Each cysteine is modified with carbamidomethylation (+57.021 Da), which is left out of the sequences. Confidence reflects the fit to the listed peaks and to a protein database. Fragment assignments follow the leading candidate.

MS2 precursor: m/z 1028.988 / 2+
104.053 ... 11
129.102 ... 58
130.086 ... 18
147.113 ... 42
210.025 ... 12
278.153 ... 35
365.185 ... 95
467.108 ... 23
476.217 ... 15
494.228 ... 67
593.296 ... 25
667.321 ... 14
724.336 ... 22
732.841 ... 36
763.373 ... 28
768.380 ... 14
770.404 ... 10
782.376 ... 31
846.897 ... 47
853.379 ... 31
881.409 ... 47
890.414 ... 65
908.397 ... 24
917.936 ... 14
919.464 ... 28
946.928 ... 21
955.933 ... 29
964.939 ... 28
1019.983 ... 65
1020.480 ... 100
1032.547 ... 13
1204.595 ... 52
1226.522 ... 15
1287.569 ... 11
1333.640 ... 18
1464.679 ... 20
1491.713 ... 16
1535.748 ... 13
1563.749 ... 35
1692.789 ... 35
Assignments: 147.113 is y1; 278.153 is y2; 365.185 is y3; 494.228 is y4; 593.296 is y5; 724.336 is y6; 853.379 is y7; 1287.569 is y10; 908.397 is y15²⁺; 964.939 is y16²⁺; 770.404 is b7; 1204.595 is b10; 1333.640 is b11; 667.321 is b11²⁺; 1464.679 is b12; 732.841 is b12²⁺; 1563.749 is b13; 782.376 is b13²⁺; 1692.789 is b14; 846.897 is b14²⁺; 890.414 is b15²⁺; 955.933 is b16²⁺; 129.102 is y1-H2O; 130.086 is y1-NH3; 476.217 is y4-H2O; 881.409 is b15-H2O²⁺; 946.928 is b16-H2O²⁺; 1535.748 is a13; 1019.983 is parent-H2O²⁺; 1020.480 is parent-NH3²⁺; 104.053 is imm M
Likeliest peptide: KLAEQAERYDEMVESMK (confidence 0.99)
Modifications: none; Calculated mass: 2055.9605 Da; Species: Homo sapiens; Observed mass: 2055.961 Da

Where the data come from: The biological source of the sample is Homo sapiens. Experimental condition: material: bladder tissue; method: LC-MS/MS, Q Exactive HF. Acquired with HCD fragmentation.